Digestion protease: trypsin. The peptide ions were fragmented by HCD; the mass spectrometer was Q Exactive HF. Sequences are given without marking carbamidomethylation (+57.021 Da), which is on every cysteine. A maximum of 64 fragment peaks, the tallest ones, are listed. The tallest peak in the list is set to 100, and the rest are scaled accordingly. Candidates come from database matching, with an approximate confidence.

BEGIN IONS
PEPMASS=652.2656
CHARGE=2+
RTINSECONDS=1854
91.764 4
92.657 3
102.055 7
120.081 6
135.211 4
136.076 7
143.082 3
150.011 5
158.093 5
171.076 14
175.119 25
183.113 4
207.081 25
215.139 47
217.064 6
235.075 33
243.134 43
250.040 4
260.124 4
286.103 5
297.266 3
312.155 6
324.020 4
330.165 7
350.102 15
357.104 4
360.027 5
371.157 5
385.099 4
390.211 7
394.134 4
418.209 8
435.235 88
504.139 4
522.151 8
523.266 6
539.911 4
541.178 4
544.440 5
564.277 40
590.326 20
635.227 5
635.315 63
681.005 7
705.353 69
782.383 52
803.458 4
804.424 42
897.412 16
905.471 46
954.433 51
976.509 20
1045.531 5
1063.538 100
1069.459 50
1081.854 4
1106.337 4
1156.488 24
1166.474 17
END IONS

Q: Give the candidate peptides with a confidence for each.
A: M(ox)SDGDFAEPYR (confidence 0.99)

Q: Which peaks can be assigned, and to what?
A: 102.055: E immonium | 120.081: F immonium | 136.076: Y immonium | 158.093: y1-NH3 | 171.076: b2-CH4SO | 175.119: y1 | 207.081: a2 | 217.064: b2-H2O | 235.075: b2 | 286.103: b3-CH4SO | 350.102: b3 | 418.209: y3-NH3 | 435.235: y3 | 504.139: b5-H2O | 522.151: b5 | 564.277: y4 | 635.315: y5 | 782.383: y6 | 897.412: y7 | 954.433: y8 | 1069.459: y9 | 1156.488: y10

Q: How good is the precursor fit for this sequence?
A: By calculation the m/z is 652.2666, which means an error of -1.5 ppm.

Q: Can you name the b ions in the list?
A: b2, b3 and b5.

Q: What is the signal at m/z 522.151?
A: That peak, m/z 522.151, is b5: the first 5 residues (MSDGD), charge 1+.

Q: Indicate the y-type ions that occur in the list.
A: y1, y3, y4, y5, y6, y7, y8, y9 and y10.